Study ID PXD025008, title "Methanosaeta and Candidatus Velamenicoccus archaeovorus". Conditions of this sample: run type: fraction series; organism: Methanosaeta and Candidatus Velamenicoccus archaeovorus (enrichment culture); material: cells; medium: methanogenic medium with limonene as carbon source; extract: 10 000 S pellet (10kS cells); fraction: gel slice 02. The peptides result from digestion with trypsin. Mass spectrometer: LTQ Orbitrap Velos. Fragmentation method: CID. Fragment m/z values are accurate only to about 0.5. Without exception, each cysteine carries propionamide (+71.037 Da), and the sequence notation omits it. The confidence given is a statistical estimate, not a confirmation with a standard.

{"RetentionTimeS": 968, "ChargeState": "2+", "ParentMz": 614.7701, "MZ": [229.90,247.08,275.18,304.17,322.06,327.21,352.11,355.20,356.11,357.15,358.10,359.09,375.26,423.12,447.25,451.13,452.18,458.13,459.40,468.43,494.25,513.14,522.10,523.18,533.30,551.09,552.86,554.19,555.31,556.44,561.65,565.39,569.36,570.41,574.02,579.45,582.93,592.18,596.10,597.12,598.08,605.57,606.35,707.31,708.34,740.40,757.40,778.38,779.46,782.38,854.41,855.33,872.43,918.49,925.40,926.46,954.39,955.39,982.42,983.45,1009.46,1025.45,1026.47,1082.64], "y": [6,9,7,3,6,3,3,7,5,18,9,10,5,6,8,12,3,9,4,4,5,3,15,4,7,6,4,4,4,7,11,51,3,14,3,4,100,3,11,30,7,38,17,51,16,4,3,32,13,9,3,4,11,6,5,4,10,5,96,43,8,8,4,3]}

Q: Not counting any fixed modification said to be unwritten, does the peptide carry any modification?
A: Modified: yes (oxidation on M2 and oxidation on M4).

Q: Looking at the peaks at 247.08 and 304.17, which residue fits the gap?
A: A residue mass of 57.02, that of glycine (G), matches the observed gap of 57.09.

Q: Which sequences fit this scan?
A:
1) VM[Oxidation]GM[Oxidation]APYGDAGK (prob. 99%)

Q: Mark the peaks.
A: 247.08 -> b2, 275.18 -> y3, 304.17 -> b3, 423.12 -> a4, 447.25 -> y5, 451.13 -> b4, 452.18 -> b4 13C, 494.25 -> a5, 522.10 -> b5, 523.18 -> b5 13C, 565.39 -> y11(2+), 592.18 -> y6-18, 605.57 -> precursor-18(2+), 707.31 -> y7, 708.34 -> y7 13C, 778.38 -> y8, 779.46 -> y8 13C, 782.38 -> b7, 925.40 -> y9, 954.39 -> b9, 955.39 -> b9 13C, 982.42 -> y10, 983.45 -> y10 13C, 1025.45 -> b10, 1026.47 -> b10 13C

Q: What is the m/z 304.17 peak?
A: The signal at m/z 304.17 is annotated b3: the first 3 residues (VMG), charge 1+.

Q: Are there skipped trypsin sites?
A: The peptide contains none.